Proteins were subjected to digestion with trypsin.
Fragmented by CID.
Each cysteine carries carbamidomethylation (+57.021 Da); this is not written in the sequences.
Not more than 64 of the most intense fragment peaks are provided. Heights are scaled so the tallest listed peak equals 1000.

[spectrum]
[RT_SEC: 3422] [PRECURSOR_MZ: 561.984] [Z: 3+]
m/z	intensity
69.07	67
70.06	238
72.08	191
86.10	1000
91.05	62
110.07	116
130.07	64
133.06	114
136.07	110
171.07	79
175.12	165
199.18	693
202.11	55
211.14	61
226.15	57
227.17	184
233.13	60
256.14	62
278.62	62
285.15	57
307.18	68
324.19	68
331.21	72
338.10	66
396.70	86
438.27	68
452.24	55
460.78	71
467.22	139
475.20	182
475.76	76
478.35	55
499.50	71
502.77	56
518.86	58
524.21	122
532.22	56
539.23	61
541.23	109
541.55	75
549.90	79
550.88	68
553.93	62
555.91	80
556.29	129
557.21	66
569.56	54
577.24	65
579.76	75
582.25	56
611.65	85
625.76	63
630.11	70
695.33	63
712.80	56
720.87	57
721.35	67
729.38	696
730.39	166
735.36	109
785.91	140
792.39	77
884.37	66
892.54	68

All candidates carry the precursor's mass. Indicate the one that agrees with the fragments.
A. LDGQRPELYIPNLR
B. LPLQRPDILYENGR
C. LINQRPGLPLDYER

C

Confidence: 0.90
Peak labels: 86.10: imm. L/I, 729.38: y12 2+, 199.18: a2, 70.06: imm. P, 227.17: b2, 175.12: y1, 785.91: y13 2+, 467.22: y3, 556.29: p-NH3 3+, 136.07: imm. Y, 396.70: y6 2+, 792.39: y6, 438.27: b8-NH3 2+, 324.19: b3-NH3, 892.54: b8, 695.33: y5, 211.14: int LP, 720.87: y12-NH3 2+, 582.25: y4, 452.24: b4-NH3